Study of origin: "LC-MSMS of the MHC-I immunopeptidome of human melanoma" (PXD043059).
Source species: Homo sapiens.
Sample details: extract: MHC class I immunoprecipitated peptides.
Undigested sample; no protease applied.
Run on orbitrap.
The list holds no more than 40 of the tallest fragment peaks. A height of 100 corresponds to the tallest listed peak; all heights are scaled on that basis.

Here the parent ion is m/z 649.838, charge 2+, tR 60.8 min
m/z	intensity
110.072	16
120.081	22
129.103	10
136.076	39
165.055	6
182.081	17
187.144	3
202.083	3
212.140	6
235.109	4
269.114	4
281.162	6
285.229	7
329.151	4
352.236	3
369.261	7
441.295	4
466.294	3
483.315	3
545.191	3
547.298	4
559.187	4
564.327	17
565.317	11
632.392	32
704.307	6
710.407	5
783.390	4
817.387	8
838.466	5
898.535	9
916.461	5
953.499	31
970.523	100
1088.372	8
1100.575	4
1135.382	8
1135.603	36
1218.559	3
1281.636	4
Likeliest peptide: AVRRPFQDFY (confidence 0.90)
Modified residues: none
Matched intensity: 50%
Bond coverage: 3 of 9
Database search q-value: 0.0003
Protein: Unconventional myosin-X (MYO10, Q9HD67)
Position in protein: 674-683
Taxon: Homo sapiens
Observed mass: 1297.661 Da
Marked peaks:
110.072	16	?
120.081	22	immonium F
129.103	10	?
136.076	39	immonium Y
165.055	6	?
182.081	17	y1
187.144	3	?
202.083	3	?
212.140	6	?
235.109	4	?
269.114	4	?
281.162	6	?
285.229	7	?
329.151	4	y2
352.236	3	?
369.261	7	?
441.295	4	?
466.294	3	b4-NH3
483.315	3	b4
545.191	3	?
547.298	4	?
559.187	4	?
564.327	17	?
565.317	11	?
632.392	32	?
704.307	6	?
710.407	5	b6-NH3
783.390	4	?
817.387	8	?
838.466	5	b7-NH3
898.535	9	?
916.461	5	?
953.499	31	b8-NH3
970.523	100	b8
1088.372	8	?
1100.575	4	b9-NH3
1135.382	8	?
1135.603	36	?
1218.559	3	?
1281.636	4	?